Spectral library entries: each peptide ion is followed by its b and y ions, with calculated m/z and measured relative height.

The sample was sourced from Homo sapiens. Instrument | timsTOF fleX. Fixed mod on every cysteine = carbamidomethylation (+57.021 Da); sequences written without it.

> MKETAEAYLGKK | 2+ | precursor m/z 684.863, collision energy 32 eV
260.143	72	b2
389.185	45	b3
445.313	54	y4
490.233	49	b4
561.270	54	b5
608.377	100	y5
690.313	43	b6
761.350	45	b7
808.456	66	y7
879.493	40	y8
980.541	34	y9
1037.497	71	b9
1094.519	59	b10
1109.584	85	y10

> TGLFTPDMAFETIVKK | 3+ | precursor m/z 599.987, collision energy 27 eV
272.160	49	b3
419.229	12	b4
520.277	100	b5
588.408	27	y5
639.842	71	y11(2+)
690.366	85	y12(2+)
717.451	79	y6
732.356	39	b7
763.900	85	y13(2+)
820.442	76	y14(2+)
848.953	68	y15(2+)
864.519	87	y7
935.556	69	y8
1066.597	56	y9
1210.545	13	b11
1278.676	75	y11

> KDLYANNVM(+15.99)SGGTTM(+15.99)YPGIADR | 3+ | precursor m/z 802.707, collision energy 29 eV
314.674	58	y6(2+)
357.213	56	b3
361.183	39	y3
396.206	45	y7(2+)
459.738	80	b8(2+)
474.267	45	y4
520.247	64	y9(2+)
520.277	45	b4
531.289	50	y5
533.255	54	b9(2+)
570.771	38	y10(2+)
576.771	81	b10(2+)
591.314	48	b5
599.282	87	y11(2+)
605.282	59	b11(2+)
627.793	60	y12(2+)
628.341	99	y6
671.309	43	y13(2+)
684.317	76	b13(2+)
705.357	35	b6
734.840	49	b14(2+)
744.827	72	y14(2+)
791.405	22	y7
794.361	47	y15(2+)
808.358	77	b15(2+)
819.400	8	b7
851.382	28	y16(2+)
889.890	100	b16(2+)
908.404	45	y17(2+)
918.468	41	b8
938.416	51	b17(2+)
938.440	45	y8
943.922	75	y18(2+)
1023.469	53	b19(2+)
1025.454	23	y19(2+)
1039.488	66	y9
1058.988	16	b20(2+)
1065.503	8	b9
1152.535	35	b10
1197.557	20	y11
1209.557	30	b11

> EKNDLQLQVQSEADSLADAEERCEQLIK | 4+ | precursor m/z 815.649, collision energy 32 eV
421.224	24	b7(2+)
485.254	63	b8(2+)
487.215	38	b4
534.788	78	b9(2+)
598.817	45	b10(2+)
600.299	38	b5
638.322	59	y10(2+)
642.333	32	b11(2+)
706.854	55	b12(2+)
728.357	42	b6
731.354	100	y12(2+)
742.373	84	b13(2+)
787.896	37	y13(2+)
799.886	66	b14(2+)
831.412	54	y14(2+)
841.441	7	b7
888.925	50	y15(2+)
924.444	51	y16(2+)
969.500	30	b8
988.965	74	y17(2+)
1028.495	26	b19(2+)
1032.481	35	y18(2+)
1068.568	40	b9
1075.556	28	y8
1093.016	33	b20(2+)
1096.510	45	y19(2+)
1146.045	7	y20(2+)
1196.627	9	b10
1210.074	34	y21(2+)
1283.659	23	b11

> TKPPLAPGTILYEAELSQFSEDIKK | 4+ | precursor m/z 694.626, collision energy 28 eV
424.255	75	b4
432.253	58	b9(2+)
608.377	19	b6
697.862	100	y12(2+)
719.393	95	y6
762.451	44	b8
843.915	56	y14(2+)
863.499	9	b9
900.457	85	y15(2+)
956.999	67	y16(2+)
976.583	9	b10
994.520	9	y8
1081.552	42	y9
1176.620	9	y21(2+)
1194.636	41	y10
1252.730	66	b12

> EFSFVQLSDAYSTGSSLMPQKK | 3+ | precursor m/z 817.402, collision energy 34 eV
364.150	74	b3
500.319	58	y4
511.219	22	b4
582.308	63	y11(2+)
610.287	27	b5
699.358	57	y13(2+)
800.388	54	y15(2+)
856.930	37	y16(2+)
918.508	55	y8
920.959	85	y17(2+)
970.493	100	y18(2+)
1044.027	52	y19(2+)
1087.544	41	y20(2+)
1124.526	22	b10
1161.078	71	y21(2+)
1163.609	53	y11

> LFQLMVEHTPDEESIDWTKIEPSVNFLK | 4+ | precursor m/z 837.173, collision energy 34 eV
389.218	73	b3
502.302	12	b4
633.343	76	b5
732.411	30	b6
788.922	100	y13(2+)
804.461	55	y7
845.464	58	y14(2+)
1046.588	54	y9

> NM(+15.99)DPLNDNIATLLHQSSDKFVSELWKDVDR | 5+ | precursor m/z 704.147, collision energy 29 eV
377.113	7	b3
474.165	8	b4
587.249	35	b5
623.825	68	y10(2+)
632.336	25	y5
701.292	34	b6
816.319	62	b7
818.416	35	y6
862.436	74	y14(2+)
905.952	52	y15(2+)
930.362	38	b8
969.981	100	y16(2+)
1114.483	25	b10
1147.574	7	y9

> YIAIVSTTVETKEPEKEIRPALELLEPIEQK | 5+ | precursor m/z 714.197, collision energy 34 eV
277.155	79	b2
348.192	42	b3
372.200	49	y6(2+)
404.214	48	y3
461.276	52	b4
517.298	28	y4
614.351	13	y5
718.388	24	b13(2+)
743.393	100	y6
831.435	33	b15(2+)
856.477	46	y7
895.483	78	b16(2+)
1016.546	23	b18(2+)
1018.075	86	y17(2+)
1066.602	84	y18(2+)
1077.583	10	b10
1098.604	38	y9
1131.123	82	y19(2+)
1245.694	100	y21(2+)
1310.216	63	y22(2+)